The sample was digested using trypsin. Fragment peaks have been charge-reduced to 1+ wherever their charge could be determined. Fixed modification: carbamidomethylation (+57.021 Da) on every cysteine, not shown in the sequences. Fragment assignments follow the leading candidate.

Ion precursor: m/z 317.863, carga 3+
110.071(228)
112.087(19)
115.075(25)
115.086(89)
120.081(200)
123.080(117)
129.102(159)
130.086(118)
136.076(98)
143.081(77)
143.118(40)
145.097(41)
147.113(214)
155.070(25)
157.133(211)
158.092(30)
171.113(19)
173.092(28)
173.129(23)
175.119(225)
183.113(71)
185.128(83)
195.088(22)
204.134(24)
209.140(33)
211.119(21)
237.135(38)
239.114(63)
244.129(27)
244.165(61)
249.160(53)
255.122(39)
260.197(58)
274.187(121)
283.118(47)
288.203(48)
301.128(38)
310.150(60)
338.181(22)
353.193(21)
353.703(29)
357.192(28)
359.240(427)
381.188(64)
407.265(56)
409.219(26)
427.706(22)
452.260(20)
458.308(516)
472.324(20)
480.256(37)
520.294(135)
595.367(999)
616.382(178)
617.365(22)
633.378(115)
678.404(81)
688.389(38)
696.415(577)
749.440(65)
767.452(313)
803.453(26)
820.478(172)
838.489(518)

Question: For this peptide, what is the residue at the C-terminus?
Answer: Arginine (R).

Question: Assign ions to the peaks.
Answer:
  175.119 y1
  288.203 y2
  359.240 y3
  458.308 y4
  595.367 y5
  696.415 y6
  767.452 y7
  838.489 y8
  185.128 b2
  158.092 y1-17
  678.404 y6-18
  749.440 y7-18
  820.478 y8-18
  157.133 a2
  115.086 internal-AA-28
  143.081 internal-AA
  143.118 internal-VA-28
  145.097 internal-AT-28
  171.113 internal-VA
  173.092 internal-AT
  209.140 internal-HV-28
  211.119 internal-TH-28
  237.135 internal-HV
  239.114 internal-TH
  244.129 internal-AAT
  310.150 internal-ATH
  338.181 internal-THV
  381.188 internal-AATH
  409.219 internal-ATHV
  110.071 imm(H)
  112.087 imm(R-17)

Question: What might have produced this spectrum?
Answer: LAATHVALR 0.99

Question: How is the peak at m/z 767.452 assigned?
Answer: The signal at m/z 767.452 corresponds to y7, namely the last 7 residues (ATHVALR), charge 1+.

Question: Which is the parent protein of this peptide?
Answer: Protein FLX-like 1 (LOC104226908, A0A1U7WJ63, Nicotiana sylvestris), residues 85 to 93; number of other genes with the same peptide: 2.

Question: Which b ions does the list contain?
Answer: b2.